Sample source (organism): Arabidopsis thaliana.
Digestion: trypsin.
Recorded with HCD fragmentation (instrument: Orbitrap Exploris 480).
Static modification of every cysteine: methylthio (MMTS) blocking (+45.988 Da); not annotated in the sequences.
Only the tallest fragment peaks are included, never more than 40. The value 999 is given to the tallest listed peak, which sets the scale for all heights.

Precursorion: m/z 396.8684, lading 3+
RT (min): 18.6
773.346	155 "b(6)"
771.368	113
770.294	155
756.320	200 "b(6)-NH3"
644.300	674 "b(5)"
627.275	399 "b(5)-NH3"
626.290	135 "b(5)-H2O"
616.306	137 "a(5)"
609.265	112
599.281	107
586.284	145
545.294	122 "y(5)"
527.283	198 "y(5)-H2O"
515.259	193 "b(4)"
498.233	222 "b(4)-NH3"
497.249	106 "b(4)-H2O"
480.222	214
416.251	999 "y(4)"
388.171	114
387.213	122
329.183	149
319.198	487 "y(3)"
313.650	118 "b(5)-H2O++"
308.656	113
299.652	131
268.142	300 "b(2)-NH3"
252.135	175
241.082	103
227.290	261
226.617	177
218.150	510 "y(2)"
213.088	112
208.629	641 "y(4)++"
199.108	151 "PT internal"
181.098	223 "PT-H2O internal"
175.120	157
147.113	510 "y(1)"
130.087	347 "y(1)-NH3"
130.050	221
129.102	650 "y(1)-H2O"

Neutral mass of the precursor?
Take the m/z, subtract 1.00728, multiply what remains by 3, and you get 1187.583 Da.

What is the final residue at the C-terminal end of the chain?
Residue: lysine (K).

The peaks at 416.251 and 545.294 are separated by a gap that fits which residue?
Here the gap is 129.043, a match for glutamate (E) with its residue mass of 129.043.

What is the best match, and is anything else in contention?
QRETEEPTAK (prob. 99%)